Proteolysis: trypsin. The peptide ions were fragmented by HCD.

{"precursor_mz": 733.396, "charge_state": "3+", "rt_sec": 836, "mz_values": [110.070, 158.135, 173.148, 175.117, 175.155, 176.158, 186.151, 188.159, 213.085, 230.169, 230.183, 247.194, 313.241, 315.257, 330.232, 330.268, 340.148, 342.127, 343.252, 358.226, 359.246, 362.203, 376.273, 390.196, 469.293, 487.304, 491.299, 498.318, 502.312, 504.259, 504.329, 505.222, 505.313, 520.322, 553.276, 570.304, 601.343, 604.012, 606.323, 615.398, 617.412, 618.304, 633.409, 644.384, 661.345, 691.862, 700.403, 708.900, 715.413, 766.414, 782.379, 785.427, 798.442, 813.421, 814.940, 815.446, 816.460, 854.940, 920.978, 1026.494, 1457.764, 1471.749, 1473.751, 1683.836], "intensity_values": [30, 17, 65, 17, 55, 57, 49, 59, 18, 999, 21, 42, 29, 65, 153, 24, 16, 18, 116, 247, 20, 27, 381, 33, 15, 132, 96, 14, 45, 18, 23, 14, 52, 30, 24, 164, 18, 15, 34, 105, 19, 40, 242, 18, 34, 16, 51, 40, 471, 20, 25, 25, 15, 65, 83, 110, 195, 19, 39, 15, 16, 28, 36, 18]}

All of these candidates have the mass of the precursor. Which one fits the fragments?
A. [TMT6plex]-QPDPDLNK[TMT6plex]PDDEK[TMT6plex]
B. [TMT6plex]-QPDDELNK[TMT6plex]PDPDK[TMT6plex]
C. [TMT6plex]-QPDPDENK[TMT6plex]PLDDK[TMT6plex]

Pick C, [TMT6plex]-QPDPDENK[TMT6plex]PLDDK[TMT6plex].

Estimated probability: 99%
Explained peaks: 230.169 (intact tag); 330.232 (a1); 342.127 (int PDE); 358.226 (b1); 359.246 (y1-17); 376.273 (y1); 491.299 (y2); 553.276 (b3-17); 570.304 (b3); 601.343 (int ENK[TMT6plex]); 606.323 (y3); 644.384 (y7^2); 691.862 (b8^2); 708.900 (y8^2); 766.414 (y9^2); 782.379 (b5); 798.442 (y5-18); 813.421 (int PDENK[TMT6plex]); 814.940 (y10^2); 815.446 (y10^2 isotope); 816.460 (y5); 920.978 (y12^2)